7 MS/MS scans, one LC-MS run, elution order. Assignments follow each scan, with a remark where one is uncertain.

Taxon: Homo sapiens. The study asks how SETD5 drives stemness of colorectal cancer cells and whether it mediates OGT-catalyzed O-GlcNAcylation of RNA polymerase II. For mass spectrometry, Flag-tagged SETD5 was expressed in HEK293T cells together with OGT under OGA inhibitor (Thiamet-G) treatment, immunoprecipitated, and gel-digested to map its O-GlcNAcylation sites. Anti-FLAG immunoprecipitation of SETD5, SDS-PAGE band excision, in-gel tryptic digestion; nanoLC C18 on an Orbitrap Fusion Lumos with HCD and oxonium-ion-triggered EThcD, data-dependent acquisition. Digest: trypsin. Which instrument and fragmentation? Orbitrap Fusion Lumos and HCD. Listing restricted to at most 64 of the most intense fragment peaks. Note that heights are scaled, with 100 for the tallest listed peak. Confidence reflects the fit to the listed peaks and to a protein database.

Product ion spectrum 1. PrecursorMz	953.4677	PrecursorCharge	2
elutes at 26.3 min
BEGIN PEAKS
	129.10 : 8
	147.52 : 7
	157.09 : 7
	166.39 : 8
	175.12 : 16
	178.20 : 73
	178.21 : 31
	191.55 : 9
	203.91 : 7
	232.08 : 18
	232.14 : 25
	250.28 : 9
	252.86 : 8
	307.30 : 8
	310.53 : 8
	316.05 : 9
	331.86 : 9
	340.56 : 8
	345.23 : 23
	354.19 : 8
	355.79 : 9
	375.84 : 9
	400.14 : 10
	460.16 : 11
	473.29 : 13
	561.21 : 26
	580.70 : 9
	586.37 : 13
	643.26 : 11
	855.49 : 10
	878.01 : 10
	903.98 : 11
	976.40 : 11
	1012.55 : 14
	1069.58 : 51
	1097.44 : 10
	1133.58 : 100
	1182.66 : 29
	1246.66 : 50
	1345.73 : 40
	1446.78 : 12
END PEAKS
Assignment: AC[+57.0215]NNTVIGSQM[+15.9949]QLQLGR - 0.99
Bonds covered: 10 of 16 | Order not shown by the fragments: A1-C2, G8-Q12
Peak identities:
BEGIN PEAKS
	129.10 : 8 [?]
	147.52 : 7 [?]
	157.09 : 7 [?]
	166.39 : 8 [?]
	175.12 : 16 [y1]
	178.20 : 73 [?]
	178.21 : 31 [?]
	191.55 : 9 [?]
	203.91 : 7 [?]
	232.08 : 18 [b2]
	232.14 : 25 [y2]
	250.28 : 9 [?]
	252.86 : 8 [?]
	307.30 : 8 [?]
	310.53 : 8 [?]
	316.05 : 9 [?]
	331.86 : 9 [?]
	340.56 : 8 [?]
	345.23 : 23 [y3]
	354.19 : 8 [?]
	355.79 : 9 [?]
	375.84 : 9 [?]
	400.14 : 10 [?]
	460.16 : 11 [b4]
	473.29 : 13 [y4]
	561.21 : 26 [b5]
	580.70 : 9 [?]
	586.37 : 13 [y5]
	643.26 : 11 [b6-17]
	855.49 : 10 [?]
	878.01 : 10 [?]
	903.98 : 11 [?]
	976.40 : 11 [?]
	1012.55 : 14 [y9-64]
	1069.58 : 51 [y10-64]
	1097.44 : 10 [?]
	1133.58 : 100 [y10]
	1182.66 : 29 [y11-64]
	1246.66 : 50 [y11]
	1345.73 : 40 [y12]
	1446.78 : 12 [y13]
END PEAKS

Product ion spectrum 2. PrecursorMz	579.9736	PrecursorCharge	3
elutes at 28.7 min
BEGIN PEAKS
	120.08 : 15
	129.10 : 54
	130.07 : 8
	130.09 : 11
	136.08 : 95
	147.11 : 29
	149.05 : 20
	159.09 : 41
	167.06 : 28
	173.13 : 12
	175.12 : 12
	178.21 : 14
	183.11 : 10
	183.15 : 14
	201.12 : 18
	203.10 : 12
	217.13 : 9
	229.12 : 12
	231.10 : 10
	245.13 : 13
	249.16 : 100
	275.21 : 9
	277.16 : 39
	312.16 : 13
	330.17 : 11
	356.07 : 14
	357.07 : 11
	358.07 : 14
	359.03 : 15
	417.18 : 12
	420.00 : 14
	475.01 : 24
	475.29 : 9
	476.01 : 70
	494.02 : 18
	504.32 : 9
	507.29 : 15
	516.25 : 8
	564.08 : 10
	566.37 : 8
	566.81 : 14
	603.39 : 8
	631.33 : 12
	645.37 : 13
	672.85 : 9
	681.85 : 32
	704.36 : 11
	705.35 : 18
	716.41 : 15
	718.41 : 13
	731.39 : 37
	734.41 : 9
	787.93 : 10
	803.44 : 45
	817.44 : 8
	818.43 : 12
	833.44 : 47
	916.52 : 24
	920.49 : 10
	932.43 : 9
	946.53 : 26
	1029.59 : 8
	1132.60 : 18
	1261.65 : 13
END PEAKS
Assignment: no peptide assigned

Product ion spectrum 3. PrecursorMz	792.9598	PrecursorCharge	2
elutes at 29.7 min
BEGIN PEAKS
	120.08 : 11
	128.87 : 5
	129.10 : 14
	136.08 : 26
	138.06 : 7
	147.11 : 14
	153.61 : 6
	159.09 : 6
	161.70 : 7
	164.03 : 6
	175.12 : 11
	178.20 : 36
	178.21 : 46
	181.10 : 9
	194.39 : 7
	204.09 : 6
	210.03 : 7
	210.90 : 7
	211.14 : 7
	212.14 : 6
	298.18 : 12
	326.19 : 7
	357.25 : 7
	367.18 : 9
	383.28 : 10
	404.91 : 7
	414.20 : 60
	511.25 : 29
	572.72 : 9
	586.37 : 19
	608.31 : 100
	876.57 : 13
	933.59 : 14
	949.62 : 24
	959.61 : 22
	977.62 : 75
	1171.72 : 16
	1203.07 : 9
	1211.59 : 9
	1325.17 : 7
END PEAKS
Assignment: LLRPLSPVTPPPPNS - 0.90
Bonds covered: 5 of 14 | Order not shown by the fragments: L1-R3, P4-V8, P12-S15
Peak identities:
BEGIN PEAKS
	120.08 : 11 [?]
	128.87 : 5 [?]
	129.10 : 14 [?]
	136.08 : 26 [?]
	138.06 : 7 [?]
	147.11 : 14 [?]
	153.61 : 6 [?]
	159.09 : 6 [?]
	161.70 : 7 [?]
	164.03 : 6 [?]
	175.12 : 11 [?]
	178.20 : 36 [?]
	178.21 : 46 [?]
	181.10 : 9 [?]
	194.39 : 7 [?]
	204.09 : 6 [?]
	210.03 : 7 [?]
	210.90 : 7 [?]
	211.14 : 7 [internal PL]
	212.14 : 6 [?]
	298.18 : 12 [internal PLS]
	326.19 : 7 [?]
	357.25 : 7 [?]
	367.18 : 9 [?]
	383.28 : 10 [b3]
	404.91 : 7 [?]
	414.20 : 60 [y4]
	511.25 : 29 [y5]
	572.72 : 9 [?]
	586.37 : 19 [b11^2]
	608.31 : 100 [y6]
	876.57 : 13 [b8]
	933.59 : 14 [?]
	949.62 : 24 [a9]
	959.61 : 22 [b9-18]
	977.62 : 75 [b9]
	1171.72 : 16 [b11]
	1203.07 : 9 [?]
	1211.59 : 9 [?]
	1325.17 : 7 [?]
END PEAKS

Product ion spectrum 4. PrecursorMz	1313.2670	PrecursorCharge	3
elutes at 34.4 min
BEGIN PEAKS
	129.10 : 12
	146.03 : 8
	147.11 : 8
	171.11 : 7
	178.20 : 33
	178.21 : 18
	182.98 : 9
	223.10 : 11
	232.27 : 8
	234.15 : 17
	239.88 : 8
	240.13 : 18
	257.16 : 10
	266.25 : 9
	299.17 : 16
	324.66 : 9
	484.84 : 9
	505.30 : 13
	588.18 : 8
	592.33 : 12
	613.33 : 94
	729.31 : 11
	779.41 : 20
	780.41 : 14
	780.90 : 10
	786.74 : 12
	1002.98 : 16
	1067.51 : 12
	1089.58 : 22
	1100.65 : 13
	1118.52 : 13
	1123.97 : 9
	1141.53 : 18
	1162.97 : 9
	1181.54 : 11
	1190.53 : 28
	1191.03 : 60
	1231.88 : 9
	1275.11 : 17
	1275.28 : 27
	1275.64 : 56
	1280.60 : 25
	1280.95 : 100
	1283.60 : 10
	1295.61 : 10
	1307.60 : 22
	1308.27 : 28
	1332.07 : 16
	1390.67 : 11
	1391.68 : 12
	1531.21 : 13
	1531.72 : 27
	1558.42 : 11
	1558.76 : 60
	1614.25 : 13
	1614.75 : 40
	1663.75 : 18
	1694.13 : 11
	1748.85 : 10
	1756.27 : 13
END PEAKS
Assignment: VAQKGEPS[+79.9663]PTWESNITEKDSDPADGEGPETLSSALSK - 0.85
Bonds covered: 13 of 36 | Order not shown by the fragments: V1-A2, G5-E6, P7-S8, P9-D21, P22-A23, G25-E26, G27-L31, S33-L35
Peak identities:
BEGIN PEAKS
	129.10 : 12 [y1-18]
	146.03 : 8 [?]
	147.11 : 8 [y1]
	171.11 : 7 [b2]
	178.20 : 33 [?]
	178.21 : 18 [?]
	182.98 : 9 [?]
	223.10 : 11 [?]
	232.27 : 8 [?]
	234.15 : 17 [y2]
	239.88 : 8 [?]
	240.13 : 18 [?]
	257.16 : 10 [internal QK]
	266.25 : 9 [?]
	299.17 : 16 [b3]
	324.66 : 9 [?]
	484.84 : 9 [?]
	505.30 : 13 [y5]
	588.18 : 8 [?]
	592.33 : 12 [y6]
	613.33 : 94 [b6]
	729.31 : 11 [?]
	779.41 : 20 [b8-98]
	780.41 : 14 [?]
	780.90 : 10 [?]
	786.74 : 12 [?]
	1002.98 : 16 [?]
	1067.51 : 12 [?]
	1089.58 : 22 [y11]
	1100.65 : 13 [?]
	1118.52 : 13 [?]
	1123.97 : 9 [?]
	1141.53 : 18 [b21-98^2]
	1162.97 : 9 [?]
	1181.54 : 11 [?]
	1190.53 : 28 [b21^2]
	1191.03 : 60 [b21^2 13C]
	1231.88 : 9 [?]
	1275.11 : 17 [?]
	1275.28 : 27 [?]
	1275.64 : 56 [y13]
	1280.60 : 25 [precursor-98^3]
	1280.95 : 100 [precursor-98^3 13C]
	1283.60 : 10 [?]
	1295.61 : 10 [?]
	1307.60 : 22 [precursor-17^3]
	1308.27 : 28 [?]
	1332.07 : 16 [b24^2]
	1390.67 : 11 [y14]
	1391.68 : 12 [y14 13C]
	1531.21 : 13 [y29^2]
	1531.72 : 27 [y29^2 13C]
	1558.42 : 11 [?]
	1558.76 : 60 [y16]
	1614.25 : 13 [y31-98^2]
	1614.75 : 40 [y31-98^2 13C]
	1663.75 : 18 [?]
	1694.13 : 11 [?]
	1748.85 : 10 [?]
	1756.27 : 13 [y33^2]
END PEAKS

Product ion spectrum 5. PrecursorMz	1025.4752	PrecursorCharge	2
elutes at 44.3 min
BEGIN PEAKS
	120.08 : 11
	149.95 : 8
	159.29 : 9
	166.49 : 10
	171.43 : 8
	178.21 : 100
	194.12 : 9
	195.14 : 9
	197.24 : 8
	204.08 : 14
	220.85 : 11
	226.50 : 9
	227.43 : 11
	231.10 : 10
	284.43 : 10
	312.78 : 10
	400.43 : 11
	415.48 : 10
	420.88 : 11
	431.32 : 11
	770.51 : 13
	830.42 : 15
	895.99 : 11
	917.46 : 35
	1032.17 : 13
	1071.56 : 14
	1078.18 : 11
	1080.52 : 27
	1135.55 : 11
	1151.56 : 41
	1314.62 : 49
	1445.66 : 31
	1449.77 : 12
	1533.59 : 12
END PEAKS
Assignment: TEFNLMYAYSP[+15.9949]LNAM[+15.9949]PR - 0.20; TEFNLMYAYSPLNAM[+15.9949]P[+15.9949]R - 0.20
The site of the modification is ambiguous.
Peak identities under the best match:
BEGIN PEAKS
	120.08 : 11 [F immonium]
	149.95 : 8 [?]
	159.29 : 9 [?]
	166.49 : 10 [?]
	171.43 : 8 [?]
	178.21 : 100 [?]
	194.12 : 9 [?]
	195.14 : 9 [?]
	197.24 : 8 [?]
	204.08 : 14 [?]
	220.85 : 11 [?]
	226.50 : 9 [?]
	227.43 : 11 [?]
	231.10 : 10 [b2]
	284.43 : 10 [?]
	312.78 : 10 [?]
	400.43 : 11 [?]
	415.48 : 10 [?]
	420.88 : 11 [?]
	431.32 : 11 [?]
	770.51 : 13 [?]
	830.42 : 15 [y7]
	895.99 : 11 [?]
	917.46 : 35 [y8]
	1032.17 : 13 [?]
	1071.56 : 14 [?]
	1078.18 : 11 [?]
	1080.52 : 27 [y9]
	1135.55 : 11 [?]
	1151.56 : 41 [y10]
	1314.62 : 49 [y11]
	1445.66 : 31 [y12]
	1449.77 : 12 [?]
	1533.59 : 12 [?]
END PEAKS

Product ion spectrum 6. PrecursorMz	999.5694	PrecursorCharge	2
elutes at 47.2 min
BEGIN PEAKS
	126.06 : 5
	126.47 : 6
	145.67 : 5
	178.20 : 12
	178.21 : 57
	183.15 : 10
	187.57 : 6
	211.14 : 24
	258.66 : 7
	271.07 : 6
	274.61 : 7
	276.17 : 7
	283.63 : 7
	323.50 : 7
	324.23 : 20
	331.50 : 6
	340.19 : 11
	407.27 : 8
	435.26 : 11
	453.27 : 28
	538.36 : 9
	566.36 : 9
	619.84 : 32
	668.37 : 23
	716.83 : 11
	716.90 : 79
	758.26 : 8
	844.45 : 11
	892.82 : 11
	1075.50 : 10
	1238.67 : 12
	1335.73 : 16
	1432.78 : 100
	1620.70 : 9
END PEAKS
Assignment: ELPLLPPPPSLPTIGAETR - 0.90
Bonds covered: 7 of 18 | Order not shown by the fragments: E1-P3, P8-L11, P12-E17, T18-R19
Peak identities:
BEGIN PEAKS
	126.06 : 5 [?]
	126.47 : 6 [?]
	145.67 : 5 [?]
	178.20 : 12 [?]
	178.21 : 57 [?]
	183.15 : 10 [internal LP-28]
	187.57 : 6 [?]
	211.14 : 24 [internal LP]
	258.66 : 7 [?]
	271.07 : 6 [?]
	274.61 : 7 [?]
	276.17 : 7 [y2]
	283.63 : 7 [?]
	323.50 : 7 [?]
	324.23 : 20 [internal LPL]
	331.50 : 6 [?]
	340.19 : 11 [b3]
	407.27 : 8 [?]
	435.26 : 11 [b4-18]
	453.27 : 28 [b4]
	538.36 : 9 [a5]
	566.36 : 9 [b5]
	619.84 : 32 [y12^2]
	668.37 : 23 [y13^2]
	716.83 : 11 [?]
	716.90 : 79 [y14^2]
	758.26 : 8 [?]
	844.45 : 11 [y8]
	892.82 : 11 [?]
	1075.50 : 10 [?]
	1238.67 : 12 [y12]
	1335.73 : 16 [y13]
	1432.78 : 100 [y14]
	1620.70 : 9 [?]
END PEAKS

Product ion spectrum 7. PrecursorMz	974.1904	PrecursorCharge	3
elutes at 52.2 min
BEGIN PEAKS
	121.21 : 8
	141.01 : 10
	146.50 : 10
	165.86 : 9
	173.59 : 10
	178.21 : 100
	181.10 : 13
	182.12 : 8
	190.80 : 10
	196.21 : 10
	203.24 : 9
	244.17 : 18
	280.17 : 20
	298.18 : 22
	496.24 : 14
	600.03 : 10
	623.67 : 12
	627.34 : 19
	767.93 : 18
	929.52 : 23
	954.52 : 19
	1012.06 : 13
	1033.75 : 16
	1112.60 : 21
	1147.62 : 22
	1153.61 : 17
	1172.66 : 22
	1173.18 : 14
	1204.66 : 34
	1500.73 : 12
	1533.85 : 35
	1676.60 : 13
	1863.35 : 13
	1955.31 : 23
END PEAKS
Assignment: TDPTVLATTLNM[+15.9949]LPGLIHSPLIC[+57.0215]TTPK - 0.60
Peak identities:
BEGIN PEAKS
	121.21 : 8 [?]
	141.01 : 10 [?]
	146.50 : 10 [?]
	165.86 : 9 [?]
	173.59 : 10 [?]
	178.21 : 100 [?]
	181.10 : 13 [?]
	182.12 : 8 [?]
	190.80 : 10 [?]
	196.21 : 10 [?]
	203.24 : 9 [?]
	244.17 : 18 [y2]
	280.17 : 20 [internal PTV-18]
	298.18 : 22 [internal PTV]
	496.24 : 14 [b5-18]
	600.03 : 10 [?]
	623.67 : 12 [?]
	627.34 : 19 [b6]
	767.93 : 18 [?]
	929.52 : 23 [y8]
	954.52 : 19 [y17^2]
	1012.06 : 13 [?]
	1033.75 : 16 [?]
	1112.60 : 21 [?]
	1147.62 : 22 [y21^2]
	1153.61 : 17 [y10]
	1172.66 : 22 [?]
	1173.18 : 14 [?]
	1204.66 : 34 [?]
	1500.73 : 12 [?]
	1533.85 : 35 [y14]
	1676.60 : 13 [?]
	1863.35 : 13 [?]
	1955.31 : 23 [?]
END PEAKS